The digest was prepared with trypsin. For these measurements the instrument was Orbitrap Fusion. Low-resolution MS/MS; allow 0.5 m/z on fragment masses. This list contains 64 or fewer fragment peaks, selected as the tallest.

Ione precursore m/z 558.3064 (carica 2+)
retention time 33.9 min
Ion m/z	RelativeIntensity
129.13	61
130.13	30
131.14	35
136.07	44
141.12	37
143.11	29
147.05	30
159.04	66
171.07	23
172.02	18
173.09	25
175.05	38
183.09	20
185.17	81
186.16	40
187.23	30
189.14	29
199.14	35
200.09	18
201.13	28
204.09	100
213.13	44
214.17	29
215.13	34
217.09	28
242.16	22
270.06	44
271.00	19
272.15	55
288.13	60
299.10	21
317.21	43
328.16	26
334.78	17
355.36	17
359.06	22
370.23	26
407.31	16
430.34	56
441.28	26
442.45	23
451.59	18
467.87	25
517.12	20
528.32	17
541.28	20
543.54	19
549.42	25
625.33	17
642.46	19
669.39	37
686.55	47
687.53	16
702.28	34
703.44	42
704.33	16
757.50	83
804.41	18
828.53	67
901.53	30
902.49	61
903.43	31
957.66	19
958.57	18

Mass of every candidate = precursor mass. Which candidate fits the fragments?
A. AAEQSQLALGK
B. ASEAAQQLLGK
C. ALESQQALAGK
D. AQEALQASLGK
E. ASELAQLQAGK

Select B (ASEAAQQLLGK). Counting the matched b and y ions gives 6 for A, 11 for B, 3 for C, 5 for D and 6 for E.

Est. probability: 99%
Fragment assignments: y2 at 204.09, y7 at 757.50, y8 at 828.53, b2 at 159.04, y1-H2O at 129.13, b3 at 288.13, y4 at 430.34, y6 at 686.55, b3-H2O at 270.06, y3 at 317.21, b2-H2O at 141.12, a2 at 131.14, y1 at 147.05, prec-H2O++ at 549.42, b4 at 359.06, b6-NH3 or y5-NH3 at 541.28, y9 at 957.66, y6 iso1 at 687.53